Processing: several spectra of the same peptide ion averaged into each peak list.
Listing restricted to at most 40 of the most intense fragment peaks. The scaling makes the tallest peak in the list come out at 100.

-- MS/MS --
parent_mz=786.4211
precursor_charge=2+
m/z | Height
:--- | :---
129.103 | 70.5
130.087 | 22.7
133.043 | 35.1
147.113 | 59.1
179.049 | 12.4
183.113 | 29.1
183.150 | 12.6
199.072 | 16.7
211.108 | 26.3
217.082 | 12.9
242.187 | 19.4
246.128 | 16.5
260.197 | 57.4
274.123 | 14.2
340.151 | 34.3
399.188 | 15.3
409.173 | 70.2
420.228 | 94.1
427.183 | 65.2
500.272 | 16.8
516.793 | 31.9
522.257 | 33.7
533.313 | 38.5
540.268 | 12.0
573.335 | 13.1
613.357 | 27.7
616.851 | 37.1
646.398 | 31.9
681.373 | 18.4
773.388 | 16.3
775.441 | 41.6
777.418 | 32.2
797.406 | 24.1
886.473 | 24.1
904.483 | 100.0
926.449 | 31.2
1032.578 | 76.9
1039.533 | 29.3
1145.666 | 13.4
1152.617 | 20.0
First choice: Q[-17.0265]VESLKEELLC[+57.0215]LK, 0.99
PTMs: cyclisation to pyroglutamate on Q1 and carbamidomethylation on C11; Calculated mass: 1570.8276 Da; Cleavages seen: 11 of 12; Residues whose order the peaks leave open: Q1-V2
Assigned peaks: 129.103 y1-H2O | 130.087 y1-NH3 | 133.043 imm. C(cam) | 147.113 y1 | 183.113 a2 | 199.072 int. ES-H2O | 211.108 b2 | 217.082 int. ES | 242.187 y2-H2O | 246.128 int. LC[+57.0215]-CO | 260.197 y2 | 274.123 int. LC[+57.0215] | 340.151 b3 | 399.188 a4 | 409.173 b4-H2O | 420.228 y3 | 427.183 b4 | 500.272 int. LKEE | 516.793 y8(2+) | 522.257 b5-H2O | 533.313 y4 | 540.268 b5 | 573.335 y9(2+) | 616.851 y10(2+) | 646.398 y5 | 681.373 y11(2+) | 775.441 y6 | 777.418 parent-H2O(2+) | 797.406 b7 | 886.473 y7-H2O | 904.483 y7 | 926.449 b8 | 1032.578 y8 | 1039.533 b9 | 1145.666 y9 | 1152.617 b10

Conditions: Species: Homo sapiens. Fragmentation: HCD.